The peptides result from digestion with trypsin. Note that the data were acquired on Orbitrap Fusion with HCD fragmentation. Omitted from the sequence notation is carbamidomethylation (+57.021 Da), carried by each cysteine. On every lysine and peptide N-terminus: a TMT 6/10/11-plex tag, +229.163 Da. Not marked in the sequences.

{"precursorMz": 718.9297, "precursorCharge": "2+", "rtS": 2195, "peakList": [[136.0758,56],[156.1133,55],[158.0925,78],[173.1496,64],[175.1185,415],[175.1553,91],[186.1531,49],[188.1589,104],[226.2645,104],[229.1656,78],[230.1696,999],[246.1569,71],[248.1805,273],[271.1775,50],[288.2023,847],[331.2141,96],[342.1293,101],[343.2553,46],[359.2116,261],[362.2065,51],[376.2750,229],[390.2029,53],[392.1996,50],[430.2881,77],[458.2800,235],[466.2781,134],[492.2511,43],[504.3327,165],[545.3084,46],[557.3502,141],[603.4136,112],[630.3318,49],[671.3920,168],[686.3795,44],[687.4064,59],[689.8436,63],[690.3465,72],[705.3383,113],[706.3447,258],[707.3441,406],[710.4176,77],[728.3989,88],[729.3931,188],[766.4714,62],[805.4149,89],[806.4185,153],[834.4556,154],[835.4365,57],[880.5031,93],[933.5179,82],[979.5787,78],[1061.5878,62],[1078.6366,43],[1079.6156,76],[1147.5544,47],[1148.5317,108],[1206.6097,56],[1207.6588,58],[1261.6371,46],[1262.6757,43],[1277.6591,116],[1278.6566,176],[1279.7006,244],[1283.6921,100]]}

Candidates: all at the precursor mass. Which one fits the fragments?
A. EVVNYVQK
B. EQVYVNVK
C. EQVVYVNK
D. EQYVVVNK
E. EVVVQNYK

Which one? A, EVVNYVQK.

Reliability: 99%
Fragment assignments: whole tag at 230.1696, b1 at 359.2116, b2 at 458.2800, y1 at 376.2750, b4 at 671.3920, y2 at 504.3327, b5 at 834.4556, b3 at 557.3502, a1 at 331.2141, y5 at 880.5031, b6 at 933.5179, y6 at 979.5787, a2 at 430.2881, p-NH3^2 at 710.4176, y4 at 766.4714, b7 at 1061.5878, Imm-Y at 136.0758, y7 at 1078.6366